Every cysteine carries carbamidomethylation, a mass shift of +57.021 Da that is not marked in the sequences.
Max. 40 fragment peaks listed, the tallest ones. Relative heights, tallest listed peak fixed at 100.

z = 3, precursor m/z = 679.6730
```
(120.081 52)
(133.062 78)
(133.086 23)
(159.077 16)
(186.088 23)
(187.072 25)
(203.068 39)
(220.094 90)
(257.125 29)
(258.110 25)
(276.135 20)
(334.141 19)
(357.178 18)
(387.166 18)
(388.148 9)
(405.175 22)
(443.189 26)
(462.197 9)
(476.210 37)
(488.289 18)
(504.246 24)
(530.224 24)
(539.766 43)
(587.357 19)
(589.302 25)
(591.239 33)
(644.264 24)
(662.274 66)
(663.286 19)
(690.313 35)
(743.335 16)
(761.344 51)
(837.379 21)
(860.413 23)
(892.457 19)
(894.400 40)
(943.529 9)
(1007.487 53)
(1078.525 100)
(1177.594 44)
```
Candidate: DAFQEVFGLAVVVGEAGQSN
Probability correct: 99%
Chemical formula: C90H137N23O31
Calculated monoisotopic mass: 2035.9851 Da
Bonds covered: 16 of 19
Protein: Protein PRRC1 (PRRC1, Q96M27)
Residues whose order the peaks leave open: D1-A2, G14-E15, G17-Q18
Interpreted peaks: 1078.525 -> b10, 220.094 -> y2, 133.062 -> y1, 662.274 -> y7, 1007.487 -> b9, 120.081 -> imm(F), 761.344 -> y8, 1177.594 -> b11, 894.400 -> b8, 203.068 -> y2-17, 476.210 -> y5, 690.313 -> b6, 591.239 -> b5, 257.125 -> internal-AGQ, 258.110 -> internal-QE, 187.072 -> b2, 504.246 -> internal-FQEV, 644.264 -> y7-18, 186.088 -> internal-GQ, 860.413 -> y9, 405.175 -> y4, 837.379 -> b7, 276.135 -> internal-FQ, 334.141 -> b3, 357.178 -> internal-QEV, 387.166 -> y4-18, 743.335 -> y8-18, 159.077 -> a2, 462.197 -> b4, 388.148 -> y4-17

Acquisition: Species: Homo sapiens. Dissociation method: HCD.